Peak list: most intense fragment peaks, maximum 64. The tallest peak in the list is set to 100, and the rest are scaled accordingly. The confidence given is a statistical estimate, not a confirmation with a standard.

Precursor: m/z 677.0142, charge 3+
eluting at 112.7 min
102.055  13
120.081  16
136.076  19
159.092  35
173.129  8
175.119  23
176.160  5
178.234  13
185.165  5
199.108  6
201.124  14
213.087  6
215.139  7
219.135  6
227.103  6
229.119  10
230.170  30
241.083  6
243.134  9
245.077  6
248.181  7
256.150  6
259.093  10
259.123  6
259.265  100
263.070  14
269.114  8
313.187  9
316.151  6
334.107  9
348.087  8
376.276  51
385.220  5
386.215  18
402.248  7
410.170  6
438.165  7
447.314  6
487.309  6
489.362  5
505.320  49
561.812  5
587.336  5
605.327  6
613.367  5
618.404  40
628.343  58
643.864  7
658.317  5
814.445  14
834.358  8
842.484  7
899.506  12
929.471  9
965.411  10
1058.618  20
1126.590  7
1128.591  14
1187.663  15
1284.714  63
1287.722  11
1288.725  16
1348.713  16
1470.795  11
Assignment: SLDM[Oxidation]IEEYVDSILEK[TMT6plex] (confidence 0.85)
Modifications: oxidation on M4 and a TMT 6/10/11-plex tag on K15
Molecular formula: C86[13C]4H146N17[15N]O32S
Theoretical neutral mass: 2028.0176 Da
Precursor error: +1.6 ppm
Explained intensity: 26%
Backbone bonds with an ion: 6 of 14
Organism: Bacillus subtilis
Precursor neutral mass: 2028.021 Da
Annotated peaks: 376.28 (y1), 505.32 (y2), 618.40 (y3), 230.17 (intact tag), 136.08 (Y immonium), 201.12 (b2), 102.06 (E immonium), 834.36 (b7), 173.13 (a2), 487.31 (y2-H2O), 316.15 (b3)

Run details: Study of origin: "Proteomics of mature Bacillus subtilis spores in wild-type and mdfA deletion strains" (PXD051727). Sample species: Bacillus subtilis PY79. The sample: strain: PY79; material: mature spores; extract: high pH reversed-phase peptide fraction; fraction: 1. The proteins underwent trypsin digestion. Spectra were acquired on Orbitrap Fusion.